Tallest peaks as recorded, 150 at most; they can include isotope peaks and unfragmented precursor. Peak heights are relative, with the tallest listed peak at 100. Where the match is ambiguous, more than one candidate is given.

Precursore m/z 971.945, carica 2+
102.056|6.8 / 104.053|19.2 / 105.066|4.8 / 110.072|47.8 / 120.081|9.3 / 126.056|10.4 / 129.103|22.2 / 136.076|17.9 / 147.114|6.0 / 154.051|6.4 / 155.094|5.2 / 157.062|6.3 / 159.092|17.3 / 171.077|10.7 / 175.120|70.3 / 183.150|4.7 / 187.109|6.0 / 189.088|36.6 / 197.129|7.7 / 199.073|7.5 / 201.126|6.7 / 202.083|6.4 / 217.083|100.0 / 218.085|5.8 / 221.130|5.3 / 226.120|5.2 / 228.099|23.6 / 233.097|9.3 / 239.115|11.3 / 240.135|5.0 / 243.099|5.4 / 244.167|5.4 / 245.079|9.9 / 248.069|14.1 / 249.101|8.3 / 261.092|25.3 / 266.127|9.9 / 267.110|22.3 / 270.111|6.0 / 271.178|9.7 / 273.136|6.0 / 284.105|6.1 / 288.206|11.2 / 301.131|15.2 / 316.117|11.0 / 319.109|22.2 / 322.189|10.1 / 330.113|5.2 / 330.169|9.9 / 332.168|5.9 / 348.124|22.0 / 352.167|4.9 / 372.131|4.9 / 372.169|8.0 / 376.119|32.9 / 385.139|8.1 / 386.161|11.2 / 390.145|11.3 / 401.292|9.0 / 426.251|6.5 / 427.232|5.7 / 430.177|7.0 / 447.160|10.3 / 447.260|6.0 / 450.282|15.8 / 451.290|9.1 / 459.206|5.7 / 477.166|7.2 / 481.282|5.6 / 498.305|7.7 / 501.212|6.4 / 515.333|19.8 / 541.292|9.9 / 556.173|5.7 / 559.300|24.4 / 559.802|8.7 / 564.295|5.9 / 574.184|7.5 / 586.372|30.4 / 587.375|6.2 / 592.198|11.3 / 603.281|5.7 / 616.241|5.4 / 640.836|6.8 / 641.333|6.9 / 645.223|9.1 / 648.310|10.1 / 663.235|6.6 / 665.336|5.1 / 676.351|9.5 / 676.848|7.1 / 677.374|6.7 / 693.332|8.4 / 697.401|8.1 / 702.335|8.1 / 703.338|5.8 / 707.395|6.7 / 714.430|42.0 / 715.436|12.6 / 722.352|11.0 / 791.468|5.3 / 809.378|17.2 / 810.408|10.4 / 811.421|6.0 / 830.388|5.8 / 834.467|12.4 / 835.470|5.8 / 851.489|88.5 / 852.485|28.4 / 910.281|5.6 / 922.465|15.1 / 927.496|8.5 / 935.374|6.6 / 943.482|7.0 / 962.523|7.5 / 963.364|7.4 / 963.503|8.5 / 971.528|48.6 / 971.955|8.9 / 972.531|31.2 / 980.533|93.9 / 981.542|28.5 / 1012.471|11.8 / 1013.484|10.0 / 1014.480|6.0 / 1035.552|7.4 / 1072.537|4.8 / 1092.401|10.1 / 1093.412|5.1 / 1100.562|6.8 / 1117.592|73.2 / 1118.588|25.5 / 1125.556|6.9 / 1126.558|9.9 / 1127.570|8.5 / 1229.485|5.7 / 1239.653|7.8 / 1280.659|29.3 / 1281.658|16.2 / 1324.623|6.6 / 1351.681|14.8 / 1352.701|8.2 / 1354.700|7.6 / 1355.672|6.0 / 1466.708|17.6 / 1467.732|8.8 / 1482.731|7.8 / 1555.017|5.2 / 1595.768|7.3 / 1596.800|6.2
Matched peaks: 217.083 [b2], 980.533 [y8], 851.489 [y7], 1117.592 [y9], 175.120 [y1], 110.072 [imm(H)], 714.430 [y6], 189.088 [a2], 376.119 [int. MED], 586.372 [y5], 1280.659 [y10], 981.542 [y8+i], 852.485 [y7+i], 1118.588 [y9+i], 261.092 [int. EM], 559.300 [y9(2+)], 267.110 [int. HE], 348.124 [b3], 515.333 [y4], 104.053 [imm(M)], 136.076 [imm(Y)], 1466.708 [y12], 1281.658 [y10+i], 301.131 [int. YH], 1351.681 [y11], 715.436 [y6+i], 834.467 [y7-NH3], 239.115 [int. HE-CO], 592.198 [b5], 288.206 [y2], 316.117 [int. EDA], 447.160 [int. MEDA], 1092.401 [b9], 245.079 [int. ED], 266.127 [int. HQ], 271.178 [y2-NH3], 676.351 [y11(2+)], 233.097 [int. EM-CO], 645.223 [b6-H2O], 401.292 [y3], 559.802 [y9(2+)+i], 963.503 [y8-NH3], 249.101 [int. HE-H2O], 697.401 [y6-NH3], 372.169 [int. AYH], 498.305 [y4-NH3], 199.073 [b2-H2O], 574.184 [b5-H2O], 962.523 [y8-H2O], 963.364 [b8], 1595.768 [y13], 477.166 [b4], 676.848 [y11(2+)+i], 430.177 [int. YHE], 641.333 [y10(2+)+i], 640.836 [y10(2+)], 102.056 [imm(E)], 1100.562 [y9-NH3], 663.235 [b6], 501.212 [int. AYHE], 587.375 [y5+i], 273.136 [int. YH-CO], 218.085 [b2+i], 835.470 [y7-NH3+i], 427.232 [int. QANL], 330.113 [b3-H2O], 1093.412 [b9+i]
Proposed peptide: SEMEDAYHEHQANLLR
Confidence in the match: 99%
Close rivals: none found
Mods: none | Formula: C81H123N25O29S | Calculated monoisotopic mass: 1941.8639 Da | Matched intensity: 63% | From protein: Splicing factor, proline- and glutamine-rich (SFPQ, P23246) | Measured neutral mass: 1941.875 Da

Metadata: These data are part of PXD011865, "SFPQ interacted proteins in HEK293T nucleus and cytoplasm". Sample source (organism): Homo sapiens. The study examines how the splicing factor SFPQ supports EMCV replication, including its relocation to the cytoplasm and interaction with ribosomal proteins. Endogenous SFPQ was immunoprecipitated from nuclear and cytoplasmic fractions of HEK293T cells, and interacting proteins were identified by mass spectrometry. Experimental condition: strain: HEK293T; material: nuclear fraction; extract: anti-SFPQ immunoprecipitation. Proteolysis: trypsin. The instrument was LTQ Orbitrap Elite, and the fragmentation method was HCD.